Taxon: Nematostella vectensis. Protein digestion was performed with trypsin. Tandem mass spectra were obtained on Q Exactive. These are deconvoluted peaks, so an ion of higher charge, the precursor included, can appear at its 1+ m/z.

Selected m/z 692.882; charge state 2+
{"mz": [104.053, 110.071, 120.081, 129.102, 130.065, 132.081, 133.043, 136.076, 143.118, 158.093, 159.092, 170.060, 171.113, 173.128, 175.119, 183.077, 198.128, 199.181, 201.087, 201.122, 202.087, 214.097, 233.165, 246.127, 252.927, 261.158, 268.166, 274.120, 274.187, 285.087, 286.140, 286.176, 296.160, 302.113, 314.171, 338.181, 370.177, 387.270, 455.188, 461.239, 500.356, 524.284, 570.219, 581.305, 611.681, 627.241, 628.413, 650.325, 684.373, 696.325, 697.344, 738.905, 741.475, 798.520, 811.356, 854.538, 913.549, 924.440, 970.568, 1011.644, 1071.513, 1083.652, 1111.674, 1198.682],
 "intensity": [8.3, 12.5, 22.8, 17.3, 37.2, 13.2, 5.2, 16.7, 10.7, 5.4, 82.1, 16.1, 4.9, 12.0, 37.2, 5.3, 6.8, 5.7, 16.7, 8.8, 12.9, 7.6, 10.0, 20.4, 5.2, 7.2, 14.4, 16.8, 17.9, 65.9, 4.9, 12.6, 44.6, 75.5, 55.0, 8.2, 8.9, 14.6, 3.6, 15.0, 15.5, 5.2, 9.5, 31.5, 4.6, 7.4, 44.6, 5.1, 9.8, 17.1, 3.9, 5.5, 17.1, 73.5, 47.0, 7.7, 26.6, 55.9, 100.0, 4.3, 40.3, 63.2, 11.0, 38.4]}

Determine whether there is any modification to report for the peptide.
No reportable modification.

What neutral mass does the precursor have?
A neutral mass of 1383.749 Da follows from (m/z − 1.00728) × 2.

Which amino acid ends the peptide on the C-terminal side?
R, arginine.

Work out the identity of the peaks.
mz,ion
143.118,internal LG-CO
158.093,y(1)-NH3
159.092,imm(W)
171.113,internal LG
175.119,y(1)
274.120,a(2)
274.187,y(2)
286.140,internal DLG
302.113,b(2)
387.270,y(3)
500.356,y(4)
628.413,y(5)
684.373,precursor-NH3²⁺
798.520,y(7)
913.549,y(8)
970.568,y(9)
1083.652,y(10)
1198.682,y(11)

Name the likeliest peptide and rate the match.
WDLGDGIQLIVR (confidence 0.99)

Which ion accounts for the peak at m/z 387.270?
m/z 387.270 = y(3); the last 3 residues (IVR), charge 1+.

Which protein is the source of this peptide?
Eukaryotic translation initiation factor 3 subunit D (v1g235689, A7SMR1), residues 370 to 381.

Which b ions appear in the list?
b2.

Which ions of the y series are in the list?
y1, y2, y3, y4, y5, y7, y8, y9, y10 and y11.